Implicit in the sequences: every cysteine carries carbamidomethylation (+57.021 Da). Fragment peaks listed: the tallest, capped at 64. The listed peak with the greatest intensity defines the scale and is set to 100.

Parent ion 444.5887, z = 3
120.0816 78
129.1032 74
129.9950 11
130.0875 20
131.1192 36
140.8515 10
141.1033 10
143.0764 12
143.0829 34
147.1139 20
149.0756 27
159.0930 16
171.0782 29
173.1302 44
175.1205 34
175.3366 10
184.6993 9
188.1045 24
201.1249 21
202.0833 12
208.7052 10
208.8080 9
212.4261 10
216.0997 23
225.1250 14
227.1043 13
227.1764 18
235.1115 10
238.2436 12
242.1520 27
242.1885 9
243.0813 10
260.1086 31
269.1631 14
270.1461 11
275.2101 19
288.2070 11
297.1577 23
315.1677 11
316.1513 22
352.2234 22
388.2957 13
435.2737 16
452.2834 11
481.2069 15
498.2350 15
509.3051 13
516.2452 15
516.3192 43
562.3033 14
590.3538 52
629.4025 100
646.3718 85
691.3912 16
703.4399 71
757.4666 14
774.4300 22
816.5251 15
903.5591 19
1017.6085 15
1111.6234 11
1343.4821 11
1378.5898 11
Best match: NTVNSILSDLKK - very strong, 99%
Modified residues: none | Elemental formula: C57H102N16O20 | Calculated mass: 1330.7456 Da | Mass error: -1.0 ppm | Matched intensity: 34% | Bonds covered: 9 of 11 | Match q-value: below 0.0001 | Protein match: Conserved oligomeric Golgi complex subunit 5 (LOC113493798, A0A7E5VH32) | Protein's organism: Trichoplusia ni | Neutral mass: 1330.744 Da
Interpreted peaks:
120.0816 78 none
129.1032 74 y1-H2O
129.9950 11 none
130.0875 20 y1-NH3
131.1192 36 none
140.8515 10 none
141.1033 10 none
143.0764 12 none
143.0829 34 none
147.1139 20 y1
149.0756 27 none
159.0930 16 none
171.0782 29 none
173.1302 44 none
175.1205 34 none
175.3366 10 none
184.6993 9 none
188.1045 24 a2
201.1249 21 none
202.0833 12 none
208.7052 10 none
208.8080 9 none
212.4261 10 none
216.0997 23 b2
225.1250 14 none
227.1043 13 none
227.1764 18 none
235.1115 10 none
238.2436 12 none
242.1520 27 none
242.1885 9 none
243.0813 10 none
260.1086 31 none
269.1631 14 none
270.1461 11 none
275.2101 19 y2
288.2070 11 none
297.1577 23 b3-H2O
315.1677 11 b3
316.1513 22 LSD internal
352.2234 22 y6^2
388.2957 13 y3
435.2737 16 none
452.2834 11 y8^2
481.2069 15 none
498.2350 15 b5-H2O
509.3051 13 y9^2
516.2452 15 b5
516.3192 43 none
562.3033 14 none
590.3538 52 y5
629.4025 100 none
646.3718 85 none
691.3912 16 none
703.4399 71 y6
757.4666 14 none
774.4300 22 none
816.5251 15 y7
903.5591 19 y8
1017.6085 15 y9
1111.6234 11 none
1343.4821 11 none
1378.5898 11 none

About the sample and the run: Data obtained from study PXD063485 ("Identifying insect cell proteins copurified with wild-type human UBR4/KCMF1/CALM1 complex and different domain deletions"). Species of origin: Trichoplusia ni. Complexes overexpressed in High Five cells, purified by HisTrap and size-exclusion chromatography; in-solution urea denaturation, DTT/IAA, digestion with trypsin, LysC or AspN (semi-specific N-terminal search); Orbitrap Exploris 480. Experimental condition: strain: High Five cells; material: purified recombinant human UBR4/KCMF1/CALM1 complex with copurified insect proteins; extract: HisTrap affinity and size-exclusion purification. The enzyme used for digestion was trypsin. Mass spectrometer Orbitrap Exploris 480, fragmentation HCD.